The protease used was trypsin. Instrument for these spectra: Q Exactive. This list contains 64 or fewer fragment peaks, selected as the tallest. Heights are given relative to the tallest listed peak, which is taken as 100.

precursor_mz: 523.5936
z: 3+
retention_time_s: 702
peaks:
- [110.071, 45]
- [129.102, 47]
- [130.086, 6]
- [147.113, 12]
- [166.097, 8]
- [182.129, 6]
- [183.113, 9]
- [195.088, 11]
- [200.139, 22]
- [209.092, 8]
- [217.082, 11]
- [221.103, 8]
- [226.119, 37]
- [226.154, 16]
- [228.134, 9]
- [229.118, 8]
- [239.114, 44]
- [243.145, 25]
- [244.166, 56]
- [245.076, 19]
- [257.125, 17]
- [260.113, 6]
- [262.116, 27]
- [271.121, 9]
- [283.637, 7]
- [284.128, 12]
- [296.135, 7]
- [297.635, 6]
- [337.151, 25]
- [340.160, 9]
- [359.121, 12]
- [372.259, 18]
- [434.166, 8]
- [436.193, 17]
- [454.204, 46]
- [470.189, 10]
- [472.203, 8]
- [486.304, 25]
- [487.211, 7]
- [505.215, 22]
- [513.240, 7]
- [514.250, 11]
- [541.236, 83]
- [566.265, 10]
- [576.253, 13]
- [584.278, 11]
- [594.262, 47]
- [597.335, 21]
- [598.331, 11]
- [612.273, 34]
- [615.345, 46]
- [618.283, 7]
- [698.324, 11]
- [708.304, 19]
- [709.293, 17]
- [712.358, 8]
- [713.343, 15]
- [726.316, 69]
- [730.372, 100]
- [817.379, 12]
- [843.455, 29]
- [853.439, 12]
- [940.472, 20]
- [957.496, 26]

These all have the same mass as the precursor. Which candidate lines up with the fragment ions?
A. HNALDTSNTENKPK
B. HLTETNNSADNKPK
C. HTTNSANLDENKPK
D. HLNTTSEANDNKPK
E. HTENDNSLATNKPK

C - HTTNSANLDENKPK. Matched ions (b and y): 5 for A, 4 for B, 15 for C, 4 for D and 5 for E.

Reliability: 0.99
Peaks accounted for: immonium H 110.071, y1-H2O 129.102, y1-NH3 130.086, y1 147.113, int. NL-CO 200.139, int. DE-CO 217.082, b2-H2O 221.103, y2-H2O 226.154, int. NL 228.134, int. LD 229.118, b2 239.114, int. NK 243.145, y2 244.166, int. DE 245.076, b5-H2O++ 262.116, b5++ 271.121, b6-H2O++ 297.635, b3 340.160, int. DEN 359.121, y3 372.259, b4-H2O 436.193, b4 454.204, int. NLDE 472.203, y4 486.304, int. DENK 487.211, a5 513.240, b5 541.236, a6 584.278, b6-H2O 594.262, y5-H2O 597.335, b6 612.273, y5 615.345, a7 698.324, b7-H2O 708.304, b7-NH3 709.293, y6-H2O 712.358, y6-NH3 713.343, b7 726.316, y6 730.372, y7 843.455, y8-NH3 940.472, y8 957.496